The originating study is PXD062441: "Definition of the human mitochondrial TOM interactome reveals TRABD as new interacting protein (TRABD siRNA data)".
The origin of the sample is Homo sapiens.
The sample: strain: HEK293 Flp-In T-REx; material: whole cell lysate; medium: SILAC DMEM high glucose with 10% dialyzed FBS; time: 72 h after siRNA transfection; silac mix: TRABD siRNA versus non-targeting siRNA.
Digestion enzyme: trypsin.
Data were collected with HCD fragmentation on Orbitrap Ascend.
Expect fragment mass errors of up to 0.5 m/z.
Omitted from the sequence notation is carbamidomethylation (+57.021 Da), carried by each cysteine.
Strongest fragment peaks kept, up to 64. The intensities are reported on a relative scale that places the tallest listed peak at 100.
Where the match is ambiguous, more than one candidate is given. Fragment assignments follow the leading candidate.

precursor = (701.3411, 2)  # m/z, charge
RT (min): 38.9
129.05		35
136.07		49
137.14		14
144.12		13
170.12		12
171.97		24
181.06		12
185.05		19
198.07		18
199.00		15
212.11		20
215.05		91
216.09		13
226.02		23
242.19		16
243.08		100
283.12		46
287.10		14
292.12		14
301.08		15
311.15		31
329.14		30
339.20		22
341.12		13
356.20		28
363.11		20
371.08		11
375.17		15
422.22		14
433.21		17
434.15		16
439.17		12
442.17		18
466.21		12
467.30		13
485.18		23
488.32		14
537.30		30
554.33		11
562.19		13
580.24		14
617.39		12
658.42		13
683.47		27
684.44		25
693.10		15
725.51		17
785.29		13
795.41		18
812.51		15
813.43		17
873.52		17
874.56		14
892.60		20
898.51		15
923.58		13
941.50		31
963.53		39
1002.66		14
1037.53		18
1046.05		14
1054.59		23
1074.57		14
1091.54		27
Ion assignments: y2 (212.11); y3 (375.17); y4 (488.32); y5 (617.39); y8 (892.60); y9 (963.53); y10 (1091.54); b2 (311.15); b3 (439.17); b7 (785.29); y10-NH3 (1074.57); b3-NH3 (422.22); b5-NH3 (580.24); a2 (283.12); immonium Y (136.07)
Match: FYQASTSELYGK[+8.0142]
Conf.: confident
Mods: a heavy SILAC label on K12; Chemical formula: C58[13C]6H92N12[15N]2O21; Mass error: -1.9 ppm; Matched intensity: 25%; Protein's organism: Homo sapiens; Order taken from the database: F1-Y2, S5-S7, G11-K12